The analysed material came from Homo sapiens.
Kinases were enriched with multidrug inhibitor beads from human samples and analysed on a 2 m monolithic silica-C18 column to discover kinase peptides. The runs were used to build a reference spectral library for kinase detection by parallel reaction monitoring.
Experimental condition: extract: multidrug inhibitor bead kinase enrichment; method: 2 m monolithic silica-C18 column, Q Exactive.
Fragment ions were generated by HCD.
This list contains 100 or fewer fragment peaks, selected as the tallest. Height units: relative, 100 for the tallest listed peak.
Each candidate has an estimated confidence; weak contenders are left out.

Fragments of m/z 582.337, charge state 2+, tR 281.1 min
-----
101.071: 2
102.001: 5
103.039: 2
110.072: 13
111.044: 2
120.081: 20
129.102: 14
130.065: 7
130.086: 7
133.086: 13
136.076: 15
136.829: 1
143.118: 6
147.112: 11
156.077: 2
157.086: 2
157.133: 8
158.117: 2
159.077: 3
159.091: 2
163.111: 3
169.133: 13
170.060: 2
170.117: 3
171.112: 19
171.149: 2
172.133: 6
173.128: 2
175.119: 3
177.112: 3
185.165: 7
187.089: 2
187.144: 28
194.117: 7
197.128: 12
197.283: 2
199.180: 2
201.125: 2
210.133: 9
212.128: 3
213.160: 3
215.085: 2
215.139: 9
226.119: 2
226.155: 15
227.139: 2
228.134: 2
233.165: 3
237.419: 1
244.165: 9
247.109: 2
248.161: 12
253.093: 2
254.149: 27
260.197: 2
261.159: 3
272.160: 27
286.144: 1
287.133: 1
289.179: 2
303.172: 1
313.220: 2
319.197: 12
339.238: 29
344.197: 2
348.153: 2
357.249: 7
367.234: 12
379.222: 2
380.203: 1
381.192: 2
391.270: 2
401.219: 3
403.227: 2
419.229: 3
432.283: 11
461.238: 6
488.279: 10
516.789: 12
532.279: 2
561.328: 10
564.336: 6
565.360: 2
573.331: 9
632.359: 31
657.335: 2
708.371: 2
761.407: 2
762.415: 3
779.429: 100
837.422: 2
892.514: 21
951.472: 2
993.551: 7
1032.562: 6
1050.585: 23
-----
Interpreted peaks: 147.112 [y1] | 248.161 [y2] | 319.197 [y3] | 432.283 [y4] | 561.328 [y5] | 632.359 [y6] | 779.429 [y7] | 892.514 [y8] | 993.551 [y9] | 1050.585 [y10] | 171.112 [b2] | 272.160 [b3] | 129.102 [y1-H2O] | 130.086 [y1-NH3] | 488.279 [y9-H2O²⁺] | 1032.562 [y10-H2O] | 516.789 [y10-H2O²⁺] | 254.149 [b3-H2O] | 367.234 [b4-H2O] | 143.118 [a2] | 244.165 [a3] | 573.331 [prec-H2O²⁺] | 159.077 [internal GT] | 187.144 [internal TI-CO] | 197.128 [internal TI-H2O] | 215.139 [internal TI] | 233.165 [internal IF-CO] | 261.159 [internal IF] | 348.153 [internal FAE] | 419.229 [internal GTIF] | 461.238 [internal IFAE] | 120.081 [imm F]
Sequence: IGTIFAELATK (confidence 0.99)
Modified residues: none
Calculated mass: 1162.6598 Da
Cleavages seen: 10 of 10
Source protein: Cyclin-dependent kinase 1 (CDK1, P06493)
Species: Homo sapiens
Precursor neutral mass: 1162.659 Da
Stretches of unproven order: none